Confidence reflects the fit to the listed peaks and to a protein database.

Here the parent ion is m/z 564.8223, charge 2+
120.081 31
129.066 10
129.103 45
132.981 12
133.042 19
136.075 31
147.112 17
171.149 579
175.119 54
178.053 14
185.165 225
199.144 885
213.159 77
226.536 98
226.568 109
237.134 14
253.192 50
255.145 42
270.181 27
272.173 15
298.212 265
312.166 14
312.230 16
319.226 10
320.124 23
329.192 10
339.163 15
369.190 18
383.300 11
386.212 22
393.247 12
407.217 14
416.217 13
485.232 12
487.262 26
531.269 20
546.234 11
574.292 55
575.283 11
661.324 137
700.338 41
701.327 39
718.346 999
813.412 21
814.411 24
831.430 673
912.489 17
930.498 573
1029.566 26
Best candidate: VVVIGSSTGGPR
Chance of being right: 0.99
PTMs: none | Elemental formula: C48H85N15O16 | Theoretical neutral mass: 1127.6299 Da | Error: +0.2 ppm | Bonds covered: 11 of 11 | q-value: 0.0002 | Protein match: Protein-glutamate methylesterase/protein-glutamine glutaminase (cheB, A0ABX5QRE9) | Protein positions: 160-171 | Taxon: Fervidobacterium changbaicum
Peak assignments: 171.149: a2, 175.119: y1, 185.165: internal VI-CO, 199.144: b2, 213.159: internal VI, 255.145: y2-NH3, 270.181: internal VIG, 272.173: y2, 298.212: b3, 312.166: y3-NH3, 312.230: internal VVI, 329.192: y3, 369.190: y4-NH3, 386.212: y4, 407.217: y9-H2O++, 416.217: y9++, 487.262: y5, 574.292: y6, 661.324: y7, 700.338: y8-H2O, 718.346: y8, 813.412: y9-H2O, 814.411: y9-NH3, 831.430: y9, 912.489: y10-H2O, 930.498: y10, 1029.566: y11

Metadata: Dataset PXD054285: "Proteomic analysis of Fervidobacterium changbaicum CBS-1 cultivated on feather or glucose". The sample is from Fervidobacterium changbaicum. Protease used: trypsin. Analysis was carried out on Orbitrap Exploris 480.